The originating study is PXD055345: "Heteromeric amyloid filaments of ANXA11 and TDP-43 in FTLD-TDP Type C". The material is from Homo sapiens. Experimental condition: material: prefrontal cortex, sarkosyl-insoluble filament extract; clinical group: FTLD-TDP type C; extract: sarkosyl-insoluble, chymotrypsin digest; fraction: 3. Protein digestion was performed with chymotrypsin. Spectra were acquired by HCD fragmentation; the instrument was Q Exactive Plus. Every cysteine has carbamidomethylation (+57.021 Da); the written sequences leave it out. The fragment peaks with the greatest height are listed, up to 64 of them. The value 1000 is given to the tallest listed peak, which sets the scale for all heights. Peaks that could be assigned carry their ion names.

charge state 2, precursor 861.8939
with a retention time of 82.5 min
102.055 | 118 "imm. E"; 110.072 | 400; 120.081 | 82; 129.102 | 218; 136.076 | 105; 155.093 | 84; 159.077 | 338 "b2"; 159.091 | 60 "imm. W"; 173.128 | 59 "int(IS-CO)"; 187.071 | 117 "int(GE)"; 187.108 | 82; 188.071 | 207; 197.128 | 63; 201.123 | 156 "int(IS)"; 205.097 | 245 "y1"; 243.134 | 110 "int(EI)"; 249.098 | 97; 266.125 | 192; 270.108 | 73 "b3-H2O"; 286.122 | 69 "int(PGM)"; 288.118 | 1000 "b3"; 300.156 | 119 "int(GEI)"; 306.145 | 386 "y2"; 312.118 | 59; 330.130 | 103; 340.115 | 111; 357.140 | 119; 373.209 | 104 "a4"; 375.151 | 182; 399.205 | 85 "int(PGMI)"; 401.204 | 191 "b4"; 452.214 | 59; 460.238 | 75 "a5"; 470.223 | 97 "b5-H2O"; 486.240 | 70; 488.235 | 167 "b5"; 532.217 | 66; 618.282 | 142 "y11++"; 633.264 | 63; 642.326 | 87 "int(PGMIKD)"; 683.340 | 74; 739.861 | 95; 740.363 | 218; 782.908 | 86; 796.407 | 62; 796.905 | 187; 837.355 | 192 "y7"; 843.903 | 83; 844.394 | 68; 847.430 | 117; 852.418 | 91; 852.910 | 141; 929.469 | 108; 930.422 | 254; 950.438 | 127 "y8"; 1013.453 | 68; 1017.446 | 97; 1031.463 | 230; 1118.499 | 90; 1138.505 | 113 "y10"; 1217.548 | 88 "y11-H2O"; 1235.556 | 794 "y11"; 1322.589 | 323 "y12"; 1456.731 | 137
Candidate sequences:
1. TGEISPGMIKDCGATW: 0.99
PTMs: only the fixed ones | Formula: C73H115N19O25S2 | Intensity explained: 54% | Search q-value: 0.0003 | Protein: Triosephosphate isomerase (TPI1, P60174) | Location: 76-91 | Organism: Homo sapiens | Stretches of unproven order: T1-G2, G7-M8, K10-A14